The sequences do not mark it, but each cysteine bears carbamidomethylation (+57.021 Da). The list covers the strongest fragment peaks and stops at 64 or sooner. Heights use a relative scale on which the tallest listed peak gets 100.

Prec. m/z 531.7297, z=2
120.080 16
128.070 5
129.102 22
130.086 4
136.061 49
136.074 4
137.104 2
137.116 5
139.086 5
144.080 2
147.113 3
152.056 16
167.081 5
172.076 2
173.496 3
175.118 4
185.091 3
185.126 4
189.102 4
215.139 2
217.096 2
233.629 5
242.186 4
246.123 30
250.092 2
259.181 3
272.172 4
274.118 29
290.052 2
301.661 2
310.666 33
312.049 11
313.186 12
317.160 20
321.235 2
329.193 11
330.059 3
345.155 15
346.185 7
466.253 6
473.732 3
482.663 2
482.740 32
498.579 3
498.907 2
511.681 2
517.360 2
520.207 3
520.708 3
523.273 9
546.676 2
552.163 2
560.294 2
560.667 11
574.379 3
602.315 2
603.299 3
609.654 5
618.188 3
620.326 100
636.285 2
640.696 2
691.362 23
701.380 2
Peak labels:
175.118: y1 +R
272.172: y2 +P
329.193: y3 +G
466.253: y4 +H
523.273: y5 +G
620.326: y6 +P
310.666: y6(2+)
691.362: y7 +A
346.185: y7(2+)
603.299: y6-NH3
274.118: b3-H3PO4
345.155: b4-H3PO4
636.285: b7-H3PO4
482.740: prec-H3PO4(2+)
120.080: immonium F
Candidates:
  GS[+79.9663]FAPGHGPR | 99%
Formula: C43H64N15O15P
Backbone bonds with an ion: 7 of 9
Protein match: Transmembrane protein 160 (TMEM160, Q9NX00)
Location: 35-44
Neutral mass: 1061.445 Da
Residues whose order the peaks leave open: G1-F3

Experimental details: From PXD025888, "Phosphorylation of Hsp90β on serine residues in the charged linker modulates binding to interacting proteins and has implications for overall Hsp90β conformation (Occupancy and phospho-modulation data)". Material from Homo sapiens was analysed. Tandem mass spectra were obtained on Orbitrap Fusion.